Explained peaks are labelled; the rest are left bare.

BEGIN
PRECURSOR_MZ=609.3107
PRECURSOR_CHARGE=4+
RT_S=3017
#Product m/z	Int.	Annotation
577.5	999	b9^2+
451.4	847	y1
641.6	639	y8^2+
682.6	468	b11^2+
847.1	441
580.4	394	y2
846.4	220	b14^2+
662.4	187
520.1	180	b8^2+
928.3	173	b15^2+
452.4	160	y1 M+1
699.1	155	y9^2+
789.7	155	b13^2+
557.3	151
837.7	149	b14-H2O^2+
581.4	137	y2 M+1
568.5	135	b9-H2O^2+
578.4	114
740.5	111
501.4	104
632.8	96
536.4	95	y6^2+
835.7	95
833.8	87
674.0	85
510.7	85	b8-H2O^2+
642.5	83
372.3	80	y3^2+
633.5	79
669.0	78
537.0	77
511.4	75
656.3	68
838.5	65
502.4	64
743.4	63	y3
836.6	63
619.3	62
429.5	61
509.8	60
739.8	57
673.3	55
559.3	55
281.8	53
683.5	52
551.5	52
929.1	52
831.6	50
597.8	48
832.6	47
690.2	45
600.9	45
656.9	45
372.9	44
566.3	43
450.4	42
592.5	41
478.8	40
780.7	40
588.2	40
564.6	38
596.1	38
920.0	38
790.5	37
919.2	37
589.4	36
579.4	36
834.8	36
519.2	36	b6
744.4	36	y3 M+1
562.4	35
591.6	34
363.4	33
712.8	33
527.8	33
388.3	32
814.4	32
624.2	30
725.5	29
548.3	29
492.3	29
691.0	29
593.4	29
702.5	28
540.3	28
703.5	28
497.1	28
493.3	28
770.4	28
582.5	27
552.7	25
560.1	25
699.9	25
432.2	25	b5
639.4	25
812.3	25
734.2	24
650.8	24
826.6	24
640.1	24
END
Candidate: GGSDDSSK(+304.21)DPIDVNYEK(+304.21) - almost certain, 99%
Precursor error: -0.8 ppm
Explained intensity: 54%
Backbone bonds with an ion: 9 of 16
Protein: Poly [ADP-ribose] polymerase 1 (PARP1, P09874)
Organism: Homo sapiens
Order not fixed by the main ion series: G1-D5, S7-K8, P10-I11, D12-V13

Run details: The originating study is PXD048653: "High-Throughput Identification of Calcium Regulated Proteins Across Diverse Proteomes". The specimen is from Homo sapiens. The protease here was trypsin. Acquired on Orbitrap Eclipse with CID. Fragments were measured at unit resolution, so match them within 0.5 m/z.